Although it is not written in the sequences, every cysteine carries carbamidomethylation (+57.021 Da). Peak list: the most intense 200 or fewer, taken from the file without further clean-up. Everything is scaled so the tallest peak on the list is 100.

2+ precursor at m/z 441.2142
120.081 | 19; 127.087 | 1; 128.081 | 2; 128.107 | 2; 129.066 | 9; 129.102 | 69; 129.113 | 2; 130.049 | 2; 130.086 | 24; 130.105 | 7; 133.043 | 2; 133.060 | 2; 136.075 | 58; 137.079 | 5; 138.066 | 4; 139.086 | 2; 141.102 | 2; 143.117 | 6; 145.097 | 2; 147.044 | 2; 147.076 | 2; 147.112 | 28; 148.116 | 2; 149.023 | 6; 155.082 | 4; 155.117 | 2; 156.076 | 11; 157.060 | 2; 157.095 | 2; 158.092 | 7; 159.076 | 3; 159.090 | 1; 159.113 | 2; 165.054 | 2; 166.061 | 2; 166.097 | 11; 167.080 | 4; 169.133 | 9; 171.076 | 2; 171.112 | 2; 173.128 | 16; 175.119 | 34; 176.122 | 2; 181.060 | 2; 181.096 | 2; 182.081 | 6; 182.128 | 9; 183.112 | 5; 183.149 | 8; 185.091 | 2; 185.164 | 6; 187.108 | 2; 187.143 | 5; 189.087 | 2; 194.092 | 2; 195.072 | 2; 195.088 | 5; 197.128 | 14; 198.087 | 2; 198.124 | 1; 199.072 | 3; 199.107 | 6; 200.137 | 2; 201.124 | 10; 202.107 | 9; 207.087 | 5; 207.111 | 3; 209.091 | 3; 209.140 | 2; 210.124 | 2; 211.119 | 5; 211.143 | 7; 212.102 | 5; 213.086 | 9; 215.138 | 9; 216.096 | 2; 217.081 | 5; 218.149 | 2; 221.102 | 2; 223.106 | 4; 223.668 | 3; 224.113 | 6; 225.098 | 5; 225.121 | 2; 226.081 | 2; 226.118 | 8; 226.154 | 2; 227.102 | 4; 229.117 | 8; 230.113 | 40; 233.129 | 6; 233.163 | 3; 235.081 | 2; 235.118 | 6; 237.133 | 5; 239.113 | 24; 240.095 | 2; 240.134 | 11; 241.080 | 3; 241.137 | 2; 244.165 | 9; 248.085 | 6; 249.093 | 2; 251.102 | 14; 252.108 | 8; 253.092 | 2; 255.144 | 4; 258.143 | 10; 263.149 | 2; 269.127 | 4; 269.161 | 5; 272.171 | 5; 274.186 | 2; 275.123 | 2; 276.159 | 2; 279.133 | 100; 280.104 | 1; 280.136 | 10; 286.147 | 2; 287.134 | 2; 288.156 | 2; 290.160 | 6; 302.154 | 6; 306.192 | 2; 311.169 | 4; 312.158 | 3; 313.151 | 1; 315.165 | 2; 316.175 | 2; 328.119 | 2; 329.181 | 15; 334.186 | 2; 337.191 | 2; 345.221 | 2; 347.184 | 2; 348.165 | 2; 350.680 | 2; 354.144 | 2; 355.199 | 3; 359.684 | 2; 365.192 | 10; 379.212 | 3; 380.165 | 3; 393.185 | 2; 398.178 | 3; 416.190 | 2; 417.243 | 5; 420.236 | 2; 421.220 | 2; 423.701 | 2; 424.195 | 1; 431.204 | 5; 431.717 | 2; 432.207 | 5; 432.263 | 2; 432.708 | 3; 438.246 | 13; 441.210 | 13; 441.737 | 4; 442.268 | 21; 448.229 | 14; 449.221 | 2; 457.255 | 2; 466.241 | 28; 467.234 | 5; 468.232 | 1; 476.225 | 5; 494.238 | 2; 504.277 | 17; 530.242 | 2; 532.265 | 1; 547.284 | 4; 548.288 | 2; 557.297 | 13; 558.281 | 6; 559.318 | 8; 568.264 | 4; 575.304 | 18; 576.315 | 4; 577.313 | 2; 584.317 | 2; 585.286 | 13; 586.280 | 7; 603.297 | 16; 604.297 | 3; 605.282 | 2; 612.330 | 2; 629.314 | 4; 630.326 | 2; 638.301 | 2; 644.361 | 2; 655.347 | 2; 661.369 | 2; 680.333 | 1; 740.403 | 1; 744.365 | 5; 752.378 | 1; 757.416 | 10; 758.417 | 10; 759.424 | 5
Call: HTLNHPY (firm)
Chemical formula: C40H56N12O11; Precursor error: -6.0 ppm; Share of listed intensity explained: 29%; Cleavages seen: 5 of 6; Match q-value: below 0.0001; Source protein: Carboxypeptidase A5 (Cpa5, Q8R4H4); Residues: 430-436; Precursor neutral mass: 880.414 Da; Order not fixed by the main ion series: L3-N4
What each peak is: 136.075 -> immonium Y, 137.079 -> immonium Y isotope, 182.081 -> y1, 211.119 -> a2, 221.102 -> b2-H2O, 239.113 -> b2, 279.133 -> y2, 280.136 -> y2 isotope, 302.154 -> b5++, 311.169 -> internal TLN-H2O, 329.181 -> internal TLN, 334.186 -> b3-H2O, 350.680 -> b6++, 365.192 -> internal LNH, 398.178 -> y3-H2O, 416.190 -> y3, 432.207 -> parent-H2O++, 432.708 -> parent-H2O++ isotope, 438.246 -> a4, 448.229 -> b4-H2O, 466.241 -> b4, 575.304 -> a5, 585.286 -> b5-H2O, 603.297 -> b5, 604.297 -> b5 isotope, 744.365 -> y6

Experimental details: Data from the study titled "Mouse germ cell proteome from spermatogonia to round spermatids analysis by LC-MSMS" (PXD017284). The biological material was derived from Mus musculus. Conditions of this sample: material: male germ cells; time: round spermatids; fraction: fraction 1. The digest was prepared with trypsin. Recorded with HCD fragmentation (instrument: Q Exactive HF).